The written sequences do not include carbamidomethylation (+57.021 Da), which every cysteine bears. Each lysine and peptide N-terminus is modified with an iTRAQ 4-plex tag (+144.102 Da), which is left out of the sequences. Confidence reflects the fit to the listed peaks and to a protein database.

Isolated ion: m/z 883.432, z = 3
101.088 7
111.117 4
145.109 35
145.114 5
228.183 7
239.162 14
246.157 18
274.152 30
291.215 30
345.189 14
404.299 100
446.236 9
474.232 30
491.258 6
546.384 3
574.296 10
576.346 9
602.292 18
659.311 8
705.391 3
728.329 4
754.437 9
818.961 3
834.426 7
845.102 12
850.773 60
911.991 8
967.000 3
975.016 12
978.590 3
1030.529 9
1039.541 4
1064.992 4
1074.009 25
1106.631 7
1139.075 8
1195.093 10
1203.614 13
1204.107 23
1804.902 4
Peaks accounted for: y1 (291.215), y2 (404.299), y4 (576.346), y5 (705.391), y7 (1106.631), y9^2 (754.437), y10^2 (818.961), y12^2 (911.991), b1 (274.152), b2 (345.189), b3 (474.232), b4 (602.292), b5 (659.311), y14-H3PO4^2 (975.016), y17-H3PO4^2 (1139.075), b6-H3PO4 (728.329), b16-H3PO4^2 (1074.009), a1 (246.157), a3 (446.236), a4 (574.296), prec-H3PO4^3 (850.773), whole tag (145.109)
Assignment: EAEQGS[+79.9663]GEEKEEKEGDLK 99%
Theoretical neutral mass: 2647.2713 Da | Share of listed intensity explained: 77% | Organism: Mus musculus | Measured neutral mass: 2647.274 Da | Residues whose order the peaks leave open: G7-E8, K10-E11, E12-K13, G15-D16

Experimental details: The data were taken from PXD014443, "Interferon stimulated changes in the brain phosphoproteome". This one is from Mus musculus. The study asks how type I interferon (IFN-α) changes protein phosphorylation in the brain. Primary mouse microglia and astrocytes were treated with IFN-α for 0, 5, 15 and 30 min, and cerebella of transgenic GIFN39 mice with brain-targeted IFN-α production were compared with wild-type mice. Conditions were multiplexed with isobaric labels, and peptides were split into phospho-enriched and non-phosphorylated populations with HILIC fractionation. Conditions of this sample: material: primary astrocytes; extract: singly phosphorylated peptides; fraction: 2. Digestion protease: trypsin. Note that the instrument was Q Exactive.